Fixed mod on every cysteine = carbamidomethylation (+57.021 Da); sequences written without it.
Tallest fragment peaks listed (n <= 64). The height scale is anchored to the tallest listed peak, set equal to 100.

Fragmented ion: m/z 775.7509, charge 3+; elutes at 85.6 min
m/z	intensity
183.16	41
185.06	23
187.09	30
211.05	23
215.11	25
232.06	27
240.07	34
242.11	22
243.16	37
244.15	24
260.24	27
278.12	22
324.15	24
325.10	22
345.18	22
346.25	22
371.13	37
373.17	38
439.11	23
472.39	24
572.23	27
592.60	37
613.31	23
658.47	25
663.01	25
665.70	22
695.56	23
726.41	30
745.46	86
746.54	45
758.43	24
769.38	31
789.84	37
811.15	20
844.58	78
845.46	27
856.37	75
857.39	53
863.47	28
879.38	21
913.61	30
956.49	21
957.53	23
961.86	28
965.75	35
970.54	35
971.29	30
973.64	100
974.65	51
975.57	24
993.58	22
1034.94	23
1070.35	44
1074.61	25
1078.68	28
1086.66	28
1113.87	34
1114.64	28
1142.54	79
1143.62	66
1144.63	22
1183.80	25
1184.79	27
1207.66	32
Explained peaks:
* 260.24 = y2
* 373.17 = y3
* 472.39 = y4
* 658.47 = y6
* 745.46 = y7
* 844.58 = y8
* 973.64 = y9
* 1086.66 = y10
* 1183.80 = y11
* 592.60 = y11(2+)
* 789.84 = y15(2+)
* 863.47 = y16(2+)
* 913.61 = y17(2+)
* 970.54 = y18(2+)
* 1034.94 = y19(2+)
* 1070.35 = y20(2+)
* 1113.87 = y21(2+)
* 187.09 = b2
* 1142.54 = b11
* 695.56 = y13-H2O(2+)
* 746.54 = y7 M+1
* 845.46 = y8 M+1
* 974.65 = y9 M+1
* 1143.62 = b11 M+1
Best match: VSAQNTFGISDPLEVSSVVIIK with a sodium ion in place of a proton (+21.982 Da); the site is not settled
Est. probability: 90%
Alternatives: none
Organism: Homo sapiens

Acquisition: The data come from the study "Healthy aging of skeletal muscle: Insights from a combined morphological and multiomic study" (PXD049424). The specimen is from Homo sapiens. The sample: material: skeletal muscle biopsy; clinical group: healthy (no neuromuscular disorder); extract: whole tissue protein lysate, tryptic digest. For digestion, trypsin was used. Instrument and fragmentation method: Orbitrap Fusion Lumos, HCD. Fragment tolerance: 0.5 m/z.